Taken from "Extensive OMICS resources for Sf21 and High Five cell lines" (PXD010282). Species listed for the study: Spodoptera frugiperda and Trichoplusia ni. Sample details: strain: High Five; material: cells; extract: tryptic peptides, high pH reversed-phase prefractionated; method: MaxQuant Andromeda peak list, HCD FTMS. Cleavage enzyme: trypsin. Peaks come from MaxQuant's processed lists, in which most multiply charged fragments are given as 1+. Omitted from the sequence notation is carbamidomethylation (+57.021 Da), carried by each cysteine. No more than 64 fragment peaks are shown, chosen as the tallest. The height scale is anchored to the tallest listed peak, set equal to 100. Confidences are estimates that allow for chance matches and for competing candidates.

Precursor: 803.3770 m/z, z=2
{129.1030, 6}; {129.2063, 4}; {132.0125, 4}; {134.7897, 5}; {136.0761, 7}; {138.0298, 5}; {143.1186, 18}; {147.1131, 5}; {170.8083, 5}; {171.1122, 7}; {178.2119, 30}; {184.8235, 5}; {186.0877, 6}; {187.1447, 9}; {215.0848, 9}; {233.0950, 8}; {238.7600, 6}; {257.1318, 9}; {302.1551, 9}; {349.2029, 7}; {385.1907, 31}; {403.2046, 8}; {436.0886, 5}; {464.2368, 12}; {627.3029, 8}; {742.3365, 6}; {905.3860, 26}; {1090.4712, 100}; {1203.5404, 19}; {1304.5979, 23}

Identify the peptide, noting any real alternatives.
GLMTIGQYDYDTTK, confident

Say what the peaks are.
m/z 129.1030: y1-H2O
m/z 136.0761: imm Y
m/z 143.1186: a2
m/z 147.1131: y1
m/z 171.1122: b2
m/z 186.0877: GQ internal
m/z 215.0848: MT-H2O internal
m/z 233.0950: MT internal
m/z 302.1551: b3
m/z 349.2029: y3
m/z 385.1907: b4-H2O
m/z 403.2046: b4
m/z 464.2368: y4
m/z 627.3029: y5
m/z 742.3365: y6
m/z 905.3860: y7
m/z 1090.4712: y9
m/z 1203.5404: y10
m/z 1304.5979: y11

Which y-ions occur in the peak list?
y1, y3, y4, y5, y6, y7, y9, y10 and y11.

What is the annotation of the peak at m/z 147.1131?
m/z 147.1131 is identified as y1, representing the last residue (K), charge 1+.